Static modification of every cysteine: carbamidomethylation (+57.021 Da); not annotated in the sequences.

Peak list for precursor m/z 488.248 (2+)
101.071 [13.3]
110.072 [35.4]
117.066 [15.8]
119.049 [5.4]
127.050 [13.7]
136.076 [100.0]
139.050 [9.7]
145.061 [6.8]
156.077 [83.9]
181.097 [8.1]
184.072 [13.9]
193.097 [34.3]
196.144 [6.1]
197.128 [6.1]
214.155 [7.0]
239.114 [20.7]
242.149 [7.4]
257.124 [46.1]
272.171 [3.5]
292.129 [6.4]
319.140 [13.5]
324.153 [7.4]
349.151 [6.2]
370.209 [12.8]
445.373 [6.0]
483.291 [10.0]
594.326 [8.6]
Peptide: GSGYQIITH (very strong)
Elemental formula: C43H66N12O14 | Calculated mass: 974.4821 Da | Intensity explained: 79% | Cleavages seen: 5 of 8 | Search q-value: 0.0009 | Neutral mass: 974.481 Da | Residues whose order the peaks leave open: G1-S2, G3-Q5
Peaks accounted for:
imm. Q	101.071
imm. H	110.072
a(2)+	117.066
b(2)-H2O+	127.050
imm. Y	136.076
b(2)+	145.061
y(1)+	156.077
b(3)-H2O+	184.072
y(2)-H2O+	239.114
y(4)++	242.149
y(2)+	257.124
internal YQ	292.129
internal GYQ	349.151
y(3)+	370.209
y(4)+	483.291
y(5)-NH3+	594.326

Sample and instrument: Enzymatic digestion was performed using trypsin. Run on Q Exactive.